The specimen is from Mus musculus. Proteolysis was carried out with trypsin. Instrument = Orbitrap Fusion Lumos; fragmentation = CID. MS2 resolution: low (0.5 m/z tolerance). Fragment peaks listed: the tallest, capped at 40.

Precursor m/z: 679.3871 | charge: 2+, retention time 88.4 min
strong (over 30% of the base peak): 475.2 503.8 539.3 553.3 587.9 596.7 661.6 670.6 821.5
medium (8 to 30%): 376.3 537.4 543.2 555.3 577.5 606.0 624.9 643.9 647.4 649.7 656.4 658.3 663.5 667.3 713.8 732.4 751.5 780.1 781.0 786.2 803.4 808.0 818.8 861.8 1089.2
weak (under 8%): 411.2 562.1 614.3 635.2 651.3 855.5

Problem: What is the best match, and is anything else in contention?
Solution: [TMT6plex]-LLVEHQGVSF (fairly confident)

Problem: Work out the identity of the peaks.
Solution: {"b5++": 411.2, "b6++": 475.2, "b7++": 503.8, "y5 or b3-H2O": 537.4, "b8++": 553.3, "b3": 555.3, "a4 or y6-H2O": 656.4, "precursor-H2O++": 670.6, "y7": 803.4, "b5": 821.5}

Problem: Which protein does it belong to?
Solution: Medium-chain specific acyl-CoA dehydrogenase, mitochondrial (Acadm, P45952), residues 312 to 321.

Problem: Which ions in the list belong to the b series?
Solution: b3, b5, b6, b7 and b8.

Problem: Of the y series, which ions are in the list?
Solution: y7.

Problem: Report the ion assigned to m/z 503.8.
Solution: That peak, m/z 503.8, is b7++: the first 7 residues (LLVEHQG), charge 2+.